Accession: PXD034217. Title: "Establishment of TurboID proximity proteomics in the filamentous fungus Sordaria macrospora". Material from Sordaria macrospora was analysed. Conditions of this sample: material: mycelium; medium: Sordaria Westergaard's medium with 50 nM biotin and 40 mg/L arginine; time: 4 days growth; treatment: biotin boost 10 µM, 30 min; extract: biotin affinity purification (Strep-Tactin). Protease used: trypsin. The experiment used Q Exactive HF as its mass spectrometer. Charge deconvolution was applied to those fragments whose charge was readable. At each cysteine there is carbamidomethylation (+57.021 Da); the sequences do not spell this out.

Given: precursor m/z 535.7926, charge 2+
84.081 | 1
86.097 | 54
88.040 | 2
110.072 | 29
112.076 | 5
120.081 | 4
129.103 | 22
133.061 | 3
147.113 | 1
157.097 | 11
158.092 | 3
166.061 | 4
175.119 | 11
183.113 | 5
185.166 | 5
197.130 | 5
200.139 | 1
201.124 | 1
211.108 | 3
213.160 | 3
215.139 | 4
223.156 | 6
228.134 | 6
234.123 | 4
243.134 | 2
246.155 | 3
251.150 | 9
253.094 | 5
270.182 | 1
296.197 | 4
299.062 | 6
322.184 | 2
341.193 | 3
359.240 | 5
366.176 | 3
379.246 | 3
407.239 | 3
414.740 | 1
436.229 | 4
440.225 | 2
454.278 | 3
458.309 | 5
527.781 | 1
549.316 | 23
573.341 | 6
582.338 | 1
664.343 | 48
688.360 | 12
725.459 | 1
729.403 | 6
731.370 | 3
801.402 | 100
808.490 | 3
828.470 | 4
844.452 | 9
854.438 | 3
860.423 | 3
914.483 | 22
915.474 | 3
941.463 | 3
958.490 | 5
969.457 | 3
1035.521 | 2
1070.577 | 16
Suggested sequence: GVLHDLNFR
Conf.: 99%
Other contenders: none found
Modifications: none
Theoretical neutral mass: 1069.5669 Da
Explained intensity: 75%
From protein: Biotin carboxylase (SMACR_09567, A0A8S8ZG96)
Protein's organism: Sordaria macrospora
Measured neutral mass: 1069.571 Da
Order not fixed by the main ion series: G1-V2
Identified fragments:
- imm. L/I, 86.097
- imm. D, 88.040
- imm. H, 110.072
- imm. F, 120.081
- a2, 129.103
- b2, 157.097
- y1-NH3, 158.092
- y1, 175.119
- int VL-CO, 185.166
- int LN-CO, 200.139
- int VL, 213.160
- int LH-CO, 223.156
- int LN, 228.134
- int LH, 251.150
- int HD, 253.094
- b3, 270.182
- y2, 322.184
- int LHD, 366.176
- a4, 379.246
- b4, 407.239
- y3, 436.229
- b8-NH3²⁺, 440.225
- y4, 549.316
- y5, 664.343
- y6, 801.402
- y7, 914.483
- prec, 1070.577